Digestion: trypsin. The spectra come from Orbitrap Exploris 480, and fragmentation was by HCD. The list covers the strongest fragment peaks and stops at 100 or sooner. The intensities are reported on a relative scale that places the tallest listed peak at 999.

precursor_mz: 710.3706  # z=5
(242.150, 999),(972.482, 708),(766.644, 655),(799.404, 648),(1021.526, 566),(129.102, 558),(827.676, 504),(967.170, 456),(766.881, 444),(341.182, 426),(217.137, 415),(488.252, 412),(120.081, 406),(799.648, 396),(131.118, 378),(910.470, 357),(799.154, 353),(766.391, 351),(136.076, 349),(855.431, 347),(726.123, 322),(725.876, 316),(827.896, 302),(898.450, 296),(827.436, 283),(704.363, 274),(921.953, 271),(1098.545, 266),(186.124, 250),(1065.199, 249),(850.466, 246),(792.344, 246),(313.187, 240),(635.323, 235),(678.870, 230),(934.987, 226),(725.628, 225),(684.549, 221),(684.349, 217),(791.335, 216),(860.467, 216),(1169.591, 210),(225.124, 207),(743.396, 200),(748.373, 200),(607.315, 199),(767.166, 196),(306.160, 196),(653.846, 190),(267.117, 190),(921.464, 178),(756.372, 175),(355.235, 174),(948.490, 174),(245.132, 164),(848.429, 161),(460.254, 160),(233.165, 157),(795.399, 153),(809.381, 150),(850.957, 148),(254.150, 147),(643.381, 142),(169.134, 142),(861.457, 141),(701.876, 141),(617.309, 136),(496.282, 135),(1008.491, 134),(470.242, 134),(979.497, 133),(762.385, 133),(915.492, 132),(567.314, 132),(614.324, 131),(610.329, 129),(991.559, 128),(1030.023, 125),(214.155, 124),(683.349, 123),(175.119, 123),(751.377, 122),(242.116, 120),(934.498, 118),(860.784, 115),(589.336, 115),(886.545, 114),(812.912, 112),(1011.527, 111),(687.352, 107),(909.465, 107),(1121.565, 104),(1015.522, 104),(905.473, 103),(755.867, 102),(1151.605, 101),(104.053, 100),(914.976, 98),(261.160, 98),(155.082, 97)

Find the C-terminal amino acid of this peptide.
It is arginine (R).

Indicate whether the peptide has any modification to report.
None.

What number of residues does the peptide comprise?
Length: 31 residues.

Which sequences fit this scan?
LQIMYGINGEKELTEETLEHLDGYKGSKPVR
Confidence in the match: firm, 99%
Not ruled out: none in contention

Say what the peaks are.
[(104.05, "Imm-M"), (136.08, "Imm-Y"), (175.12, "y1"), (186.12, "y3^2+"), (214.16, "a2"), (225.12, "b2-17"), (242.15, "b2"), (313.19, "y6-18^2+"), (355.24, "b3"), (496.28, "y9^2+"), (567.31, "y15^3+"), (610.33, "y16^3+"), (643.38, "y6"), (678.87, "y12^2+"), (743.40, "y13^2+"), (850.47, "y15^2+"), (910.47, "y24^3+"), (914.98, "y16^2+"), (915.49, "b8-18"), (967.17, "y26^3+"), (972.48, "b9-18"), (979.50, "y17^2+"), (991.56, "y9"), (1021.53, "y27^3+"), (1030.02, "y18^2+"), (1065.20, "y28^3+")]

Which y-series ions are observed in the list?
y1, y3, y6, y9, y12, y13, y15, y16, y17, y18, y24, y26, y27 and y28.

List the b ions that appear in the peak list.
b2 and b3.